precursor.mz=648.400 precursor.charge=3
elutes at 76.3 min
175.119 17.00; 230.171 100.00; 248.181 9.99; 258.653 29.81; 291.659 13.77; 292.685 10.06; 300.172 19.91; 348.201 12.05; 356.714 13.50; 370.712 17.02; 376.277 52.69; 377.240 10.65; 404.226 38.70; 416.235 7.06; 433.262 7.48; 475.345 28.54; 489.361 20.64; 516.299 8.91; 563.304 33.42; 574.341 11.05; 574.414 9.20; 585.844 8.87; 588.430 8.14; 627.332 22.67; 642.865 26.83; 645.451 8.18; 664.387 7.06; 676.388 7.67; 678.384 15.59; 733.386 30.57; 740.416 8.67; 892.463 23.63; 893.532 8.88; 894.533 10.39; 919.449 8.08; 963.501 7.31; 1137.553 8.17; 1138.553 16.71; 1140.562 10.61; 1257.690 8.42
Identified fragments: 376.277 [y(1)], 489.361 [y(2)], 588.430 [y(3)], 516.299 [y(7)(2+)], 1257.690 [y(9)], 585.844 [b(6)(2+)], 642.865 [b(7)(2+)], 678.384 [b(8)(2+)], 230.171 [intact tag]
Peptide matches:
#1 (+229.16)-VK(+229.16)PEEENAVLK(+229.16) (confidence 99%)
Molecular formula: C79[13C]12H154N17[15N]3O25
Monoisotopic mass: 1942.1708 Da
Matched intensity: 35%
Backbone bonds with an ion: 7 of 10
Source protein: Anaphase-promoting complex subunit 1 (Anapc1, P53995)
Taxon: Mus musculus
Precursor neutral mass: 1942.178 Da
Looks chimeric with: (+229.16)-FADLTDAASR, 2+, precursor 648.35. Ions: 175.119 [y(1)], 404.226 [y(4)], 563.304 [b(3)], 676.388 [b(4)], 733.386 [y(7)], 892.463 [b(6)], 919.449 [y(9)], 963.501 [b(7)]

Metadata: This one is from Mus musculus. Conditions of this sample: material: spinal cord, Triton X-100 insoluble fraction; extract: 0.5% Triton X-100 insoluble fraction. The digesting enzyme was trypsin. The instrument in this experiment was Orbitrap Fusion Lumos.